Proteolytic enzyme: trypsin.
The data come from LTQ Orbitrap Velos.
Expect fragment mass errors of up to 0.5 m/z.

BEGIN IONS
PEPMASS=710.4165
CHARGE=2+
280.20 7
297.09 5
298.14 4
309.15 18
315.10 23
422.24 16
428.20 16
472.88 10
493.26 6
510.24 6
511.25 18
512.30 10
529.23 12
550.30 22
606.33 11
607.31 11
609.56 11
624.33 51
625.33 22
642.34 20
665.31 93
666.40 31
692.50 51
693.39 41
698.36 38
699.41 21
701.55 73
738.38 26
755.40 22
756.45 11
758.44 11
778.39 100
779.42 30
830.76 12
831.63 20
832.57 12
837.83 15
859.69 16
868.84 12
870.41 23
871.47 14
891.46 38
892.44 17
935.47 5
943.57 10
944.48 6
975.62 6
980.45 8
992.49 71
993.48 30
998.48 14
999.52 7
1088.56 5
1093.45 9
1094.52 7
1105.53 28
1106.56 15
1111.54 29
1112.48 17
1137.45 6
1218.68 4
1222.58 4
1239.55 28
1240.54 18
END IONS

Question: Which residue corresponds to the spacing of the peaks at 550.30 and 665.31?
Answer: Taking the difference yields 115.01, in agreement with aspartate (D), residue mass 115.03.

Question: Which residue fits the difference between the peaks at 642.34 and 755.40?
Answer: The gap is 113.06, which matches leucine or isoleucine (L/I), residue mass 113.08.

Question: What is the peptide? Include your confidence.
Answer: NSLLTILDQLQR[+6.0201] [99%]

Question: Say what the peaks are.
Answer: y2 (309.15) | y3 (422.24) | y4 (550.30) | y5 (665.31) | y6 (778.39) | y7 (891.46) | y8 (992.49) | y9 (1105.53) | y10 (1218.68) | b3 (315.10) | b4 (428.20) | b5 (529.23) | b6 (642.34) | b7 (755.40) | b8 (870.41) | b9 (998.48) | b10 (1111.54) | b11 (1239.55) | y8-17 (975.62) | y9-17 (1088.56) | b3-18 (297.09) | b5-18 (511.25) | b6-18 (624.33) | b7-17 (738.38) | b9-18 (980.45) | b11-17 (1222.58) | p-18^2 (701.55) | y5 13C (666.40) | b7 13C (756.45) | y6 13C (779.42) | b8 13C (871.47) | y7 13C (892.44) | y8 13C (993.48) | b9 13C (999.52) | y9 13C (1106.56) | b10 13C (1112.48) | b11 13C (1240.54)

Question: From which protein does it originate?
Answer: Cytoplasmic dynein 2 heavy chain 1 (DYNC2H1, Q8NCM8), residues 1399 to 1410.

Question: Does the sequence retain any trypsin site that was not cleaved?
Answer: Missed cleavages: none.

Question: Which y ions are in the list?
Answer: y2, y3, y4, y5, y6, y7, y8, y9 and y10.